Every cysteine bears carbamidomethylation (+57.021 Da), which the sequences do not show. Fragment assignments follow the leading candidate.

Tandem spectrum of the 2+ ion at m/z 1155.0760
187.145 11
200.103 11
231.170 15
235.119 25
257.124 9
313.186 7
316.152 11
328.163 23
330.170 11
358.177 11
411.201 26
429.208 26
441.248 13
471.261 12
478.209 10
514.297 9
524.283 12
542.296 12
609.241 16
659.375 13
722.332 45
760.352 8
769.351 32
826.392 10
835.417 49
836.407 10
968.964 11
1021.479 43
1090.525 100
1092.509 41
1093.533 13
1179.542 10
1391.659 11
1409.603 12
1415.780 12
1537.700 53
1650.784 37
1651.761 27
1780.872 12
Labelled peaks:
231.170 → y2 +LV
659.375 → y8
235.119 → b2 +PH
478.209 → b4 +NE
609.241 → b5 +M
722.332 → b6 +L
835.417 → b7 +L
1021.479 → b9 +GE
1092.509 → b10 +A
1179.542 → b11 +S
1537.700 → b15
769.351 → b15 2+
1650.784 → b16 +I
968.964 → b20 2+
760.352 → b15-H2O 2+
200.103 → int(AGA)
257.124 → int(GAGA)
313.186 → int(GAAL)
Best candidate: PHNEMLLGEASTEGAITGAGAALV
P(correct): 99%
Chemical formula: C98H161N27O35S
Theoretical neutral mass: 2308.1369 Da
Share of listed intensity explained: 53%
Cleavages seen: 12 of 23
Source protein: Acetolactate synthase (Pden_2169, A1B417)
Stretches of unproven order: P1-H2, N3-E4, G8-E9, T12-A15, T17-G20, L23-V24

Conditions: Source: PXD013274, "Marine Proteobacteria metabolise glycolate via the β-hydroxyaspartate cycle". The sample is from Paracoccus denitrificans PD1222. Conditions of this sample: strain: PD1222; material: cells; time: mid-exponential phase; extract: SDS lysate, tryptic peptides (SP3). The peptides come from proteins digested with trypsin. Tandem mass spectra were obtained on Q Exactive.